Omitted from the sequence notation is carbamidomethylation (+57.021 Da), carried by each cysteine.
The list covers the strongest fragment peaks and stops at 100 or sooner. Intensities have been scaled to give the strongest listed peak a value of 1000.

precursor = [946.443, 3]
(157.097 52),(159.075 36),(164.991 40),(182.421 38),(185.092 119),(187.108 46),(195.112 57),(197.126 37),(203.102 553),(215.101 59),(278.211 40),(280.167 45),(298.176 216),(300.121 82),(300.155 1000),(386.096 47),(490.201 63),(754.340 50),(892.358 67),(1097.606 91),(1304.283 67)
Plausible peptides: {"SPLYGPDEDAHVKDADDVVDASQLPPS": 0.60}
Precursor neutral mass: 2836.307 Da
Marked peaks:
- 203.102: y2
- 300.155: y3
- 185.092: b2
- 298.176: b3
- 280.167: b3-H2O
- 754.340: b14-NH3++
- 157.097: a2
- 159.075: internal-AS
- 187.108: internal-DV-CO
- 195.112: internal-PP
- 215.101: internal-DV

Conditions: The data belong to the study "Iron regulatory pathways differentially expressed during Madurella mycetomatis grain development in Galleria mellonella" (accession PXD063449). Material from Madurella mycetomatis was analysed. Conditions of this sample: strain: MM55; material: mycelia; treatment: iron limitation; time: 7 days; medium: iron-deplete yeast nitrogen base with glucose and glutamine, pH 6.5; extract: SDS lysate, FASP tryptic digest. Digestion enzyme: trypsin. How were the spectra acquired? On Q Exactive, using HCD.